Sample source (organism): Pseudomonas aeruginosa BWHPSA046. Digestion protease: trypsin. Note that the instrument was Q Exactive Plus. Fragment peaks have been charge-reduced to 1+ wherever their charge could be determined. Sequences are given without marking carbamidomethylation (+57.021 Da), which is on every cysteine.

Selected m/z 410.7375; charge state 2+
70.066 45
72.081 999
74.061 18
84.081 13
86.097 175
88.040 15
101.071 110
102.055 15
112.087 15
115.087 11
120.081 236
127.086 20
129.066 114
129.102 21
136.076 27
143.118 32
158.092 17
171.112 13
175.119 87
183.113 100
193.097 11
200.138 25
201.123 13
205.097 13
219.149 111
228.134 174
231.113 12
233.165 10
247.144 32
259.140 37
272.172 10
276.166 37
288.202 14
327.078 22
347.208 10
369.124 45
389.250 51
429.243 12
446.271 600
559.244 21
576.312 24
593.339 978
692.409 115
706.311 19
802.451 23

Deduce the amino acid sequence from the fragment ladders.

The precursor, m/z 410.7375 with charge state 2+, has neutral mass 819.460 Da.

y series (read from the C-terminus; start 19.018, water plus a proton):
y1 175.119: +156.101 = R
y2 276.166: +101.047 = T
y3 389.250: +113.084 = L/I
y4 446.271: +57.021 = G
y5 593.339: +147.068 = F
y6 692.409: +99.070 = V
End of the y ladder to MH+: 128.06 = a gap, perhaps Q, or A + G

b series read N-terminus first; origin at a proton (1.007):
b ion 129.066: +128.059 = a gap, perhaps Q, or A + G
b ion 228.134: +99.068 = V

Together the steps give <128.059>VFGLTR, with each open stretch written as its mass. Read L as L or I.

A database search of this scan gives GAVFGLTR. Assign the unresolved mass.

The gap of 128.059 is GA, calculated 128.059.
The peptide's calculated mass is 819.460 Da.

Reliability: 99%
Identified fragments:
y1	175.119
y2	276.166
y3	389.250
y4	446.271
y5	593.339
y6	692.409
b2	129.066
b3	228.134
y1-NH3	158.092
y2-NH3	259.140
y4-NH3	429.243
y5-NH3	576.312
a2	101.071
a3	200.138
int(AV-CO)	143.118
int(AV)	171.112
int(FG)	205.097
int(VF-CO)	219.149
int(VF)	247.144
immonium V	72.081
immonium T	74.061
immonium L/I	86.097
immonium R-NH3	112.087
immonium F	120.081